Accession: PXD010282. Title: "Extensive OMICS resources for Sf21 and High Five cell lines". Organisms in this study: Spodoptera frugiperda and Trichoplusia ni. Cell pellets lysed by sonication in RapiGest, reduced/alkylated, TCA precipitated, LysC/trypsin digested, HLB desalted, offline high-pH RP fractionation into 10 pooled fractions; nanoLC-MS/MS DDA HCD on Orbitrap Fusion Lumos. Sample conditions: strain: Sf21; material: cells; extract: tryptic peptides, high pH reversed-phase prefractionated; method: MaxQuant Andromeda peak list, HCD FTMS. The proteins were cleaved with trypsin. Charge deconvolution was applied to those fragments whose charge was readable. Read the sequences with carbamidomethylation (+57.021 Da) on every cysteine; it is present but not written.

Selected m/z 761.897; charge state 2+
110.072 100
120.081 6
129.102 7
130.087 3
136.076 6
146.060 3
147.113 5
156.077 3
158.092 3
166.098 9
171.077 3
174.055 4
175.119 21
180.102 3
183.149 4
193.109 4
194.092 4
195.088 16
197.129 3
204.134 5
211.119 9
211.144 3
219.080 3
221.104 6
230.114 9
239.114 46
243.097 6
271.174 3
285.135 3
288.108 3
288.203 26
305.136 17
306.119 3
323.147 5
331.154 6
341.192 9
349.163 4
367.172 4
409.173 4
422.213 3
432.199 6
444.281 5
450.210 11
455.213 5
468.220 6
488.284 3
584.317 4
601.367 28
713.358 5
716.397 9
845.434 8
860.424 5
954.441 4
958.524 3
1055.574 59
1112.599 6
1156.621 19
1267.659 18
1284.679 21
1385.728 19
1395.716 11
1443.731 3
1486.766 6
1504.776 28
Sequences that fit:
* HTQTPIEDLAELR (prob. 0.99)
Chemical formula: C65H107N19O23
Calculated mass: 1521.7787 Da
Explained intensity: 66%
Backbone bonds with an ion: 11 of 12
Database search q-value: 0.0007
Identified fragments: {"110.072": "imm. H", "158.092": "y(1)-NH3", "175.119": "y(1)", "183.149": "int. PI-CO", "211.119": "a(2)", "211.144": "int. PI", "221.104": "b(2)-H2O", "230.114": "int. TQ", "239.114": "b(2)", "271.174": "y(2)-NH3", "288.203": "y(2)", "349.163": "b(3)-H2O", "367.172": "b(3)", "450.210": "b(4)-H2O", "455.213": "int. PIED", "468.220": "b(4)", "488.284": "y(4)", "601.367": "y(5)", "716.397": "y(6)", "845.434": "y(7)", "958.524": "y(8)", "1055.574": "y(9)", "1156.621": "y(10)", "1267.659": "y(11)-NH3", "1284.679": "y(11)", "1385.728": "y(12)"}